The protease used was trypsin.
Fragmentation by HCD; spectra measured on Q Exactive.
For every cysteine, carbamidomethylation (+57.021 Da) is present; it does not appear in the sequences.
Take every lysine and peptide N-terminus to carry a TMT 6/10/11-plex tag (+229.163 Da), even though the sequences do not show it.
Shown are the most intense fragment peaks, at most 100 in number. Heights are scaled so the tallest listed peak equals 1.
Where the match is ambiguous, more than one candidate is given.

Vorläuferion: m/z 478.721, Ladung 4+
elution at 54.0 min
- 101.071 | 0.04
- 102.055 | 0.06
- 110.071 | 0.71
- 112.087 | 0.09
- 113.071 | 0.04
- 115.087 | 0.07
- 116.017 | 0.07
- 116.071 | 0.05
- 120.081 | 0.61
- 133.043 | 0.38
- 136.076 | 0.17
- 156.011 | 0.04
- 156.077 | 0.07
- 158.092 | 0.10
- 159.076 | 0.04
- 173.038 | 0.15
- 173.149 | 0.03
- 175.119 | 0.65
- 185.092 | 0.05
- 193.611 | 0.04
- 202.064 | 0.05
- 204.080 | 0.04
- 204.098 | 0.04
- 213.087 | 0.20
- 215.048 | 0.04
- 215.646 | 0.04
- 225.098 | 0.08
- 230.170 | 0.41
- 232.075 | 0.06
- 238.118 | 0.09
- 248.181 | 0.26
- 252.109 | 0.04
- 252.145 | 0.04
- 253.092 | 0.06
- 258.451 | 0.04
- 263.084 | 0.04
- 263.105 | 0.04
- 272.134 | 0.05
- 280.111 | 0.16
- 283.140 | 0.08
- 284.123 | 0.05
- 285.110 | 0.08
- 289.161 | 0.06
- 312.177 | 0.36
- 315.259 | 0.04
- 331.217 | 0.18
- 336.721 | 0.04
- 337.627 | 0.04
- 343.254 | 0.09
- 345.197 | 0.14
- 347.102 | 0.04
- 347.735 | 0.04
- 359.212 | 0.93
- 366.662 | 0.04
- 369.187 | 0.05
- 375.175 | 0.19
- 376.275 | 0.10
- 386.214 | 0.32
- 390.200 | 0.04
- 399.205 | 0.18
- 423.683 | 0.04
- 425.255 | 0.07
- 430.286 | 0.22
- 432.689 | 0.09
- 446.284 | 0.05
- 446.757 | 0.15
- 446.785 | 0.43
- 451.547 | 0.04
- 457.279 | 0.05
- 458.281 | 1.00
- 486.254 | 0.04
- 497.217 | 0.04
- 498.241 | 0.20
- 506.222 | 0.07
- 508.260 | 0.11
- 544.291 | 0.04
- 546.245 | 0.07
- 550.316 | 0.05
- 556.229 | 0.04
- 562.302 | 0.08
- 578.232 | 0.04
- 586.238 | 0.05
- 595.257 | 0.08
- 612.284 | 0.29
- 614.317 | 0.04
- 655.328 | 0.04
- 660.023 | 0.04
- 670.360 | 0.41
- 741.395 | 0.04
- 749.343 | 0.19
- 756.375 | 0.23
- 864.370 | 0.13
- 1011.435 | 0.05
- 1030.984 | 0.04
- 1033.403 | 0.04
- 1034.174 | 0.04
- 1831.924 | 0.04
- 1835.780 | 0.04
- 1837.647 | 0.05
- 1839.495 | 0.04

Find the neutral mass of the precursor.
In daltons, 1910.855, from (m/z − 1.00728) × 4.

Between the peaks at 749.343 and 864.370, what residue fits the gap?
Here the gap is 115.027, a match for asparagine (N) with deamidation with its residue mass of 115.027.

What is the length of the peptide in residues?
14 residues long.

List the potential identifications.
- EVPDACFN(deam)HNGEHR [99%]

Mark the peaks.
{"imm(E)": 102.055, "imm(H)": 110.071, "imm(R-NH3)": 112.087, "imm(F)": 120.081, "imm(C(cam))": 133.043, "y1-NH3+": 158.092, "y1+": 175.119, "int PD-CO": 185.092, "int AC-CO": 204.080, "int PD": 213.087, "int N(deam)H-CO": 225.098, "intact tag": 230.170, "int AC": 232.075, "int HN": 252.109, "int N(deam)H": 253.092, "int PDA": 284.123, "y2+": 312.177, "a1+": 331.217, "int DAC": 347.102, "b1+": 359.212, "y6-NH3++": 366.662, "y6++": 375.175, "y7-H2O++": 423.683, "a2+": 430.286, "y7++": 432.689, "b2+": 458.281, "y8-H2O++": 497.217, "y4+": 498.241, "y8++": 506.222, "y9++": 586.238, "y5-NH3+": 595.257, "y5+": 612.284, "b4+": 670.360, "b5+": 741.395, "y6+": 749.343, "y7+": 864.370, "y8+": 1011.435}

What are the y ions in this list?
y1, y2, y4, y5, y6, y7, y8 and y9.

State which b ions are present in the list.
b1, b2, b4 and b5.